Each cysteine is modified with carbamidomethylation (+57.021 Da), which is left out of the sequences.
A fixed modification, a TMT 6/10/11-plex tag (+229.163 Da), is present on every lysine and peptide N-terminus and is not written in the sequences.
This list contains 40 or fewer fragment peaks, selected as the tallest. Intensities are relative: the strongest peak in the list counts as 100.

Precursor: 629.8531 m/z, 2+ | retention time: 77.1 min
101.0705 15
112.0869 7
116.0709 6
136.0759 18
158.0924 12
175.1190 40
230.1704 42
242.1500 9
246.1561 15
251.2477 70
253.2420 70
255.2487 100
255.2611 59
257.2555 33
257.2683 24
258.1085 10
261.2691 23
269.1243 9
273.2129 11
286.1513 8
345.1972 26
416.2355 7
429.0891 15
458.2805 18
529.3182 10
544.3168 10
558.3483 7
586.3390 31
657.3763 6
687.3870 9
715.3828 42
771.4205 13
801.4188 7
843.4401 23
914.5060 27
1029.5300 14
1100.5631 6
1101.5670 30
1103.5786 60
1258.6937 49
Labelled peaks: imm Q (101.07), imm R-NH3 (112.09), y1-NH3 (158.09), y1 (175.12), tag ion (230.17), y2-NH3 (286.15), b1 (345.20), b2 (458.28), y4 (544.32), a3 (558.35), b3 (586.34), a4 (687.39), b4 (715.38), y6 (801.42), b5 (843.44), y7 (914.51), parent (1258.69)
Top candidate: DLQEQLQR (99%)
Formula: C50[13C]4H92N15[15N]O18
Calculated mass: 1257.6880 Da
Precursor mass error: +2.9 ppm
Explained intensity: 38%

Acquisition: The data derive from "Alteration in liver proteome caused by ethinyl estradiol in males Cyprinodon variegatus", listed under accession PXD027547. Material from Cyprinodon variegatus was analysed. Conditions of this sample: run type: fraction series; material: liver; sex: male; TMT mix: 5 ethinyl estradiol 100 ng/L pools and 5 solvent control (DMSO) pools; time: 7 days exposure. Digestion of the proteins employed trypsin. The experiment used LTQ Orbitrap Elite as its mass spectrometer.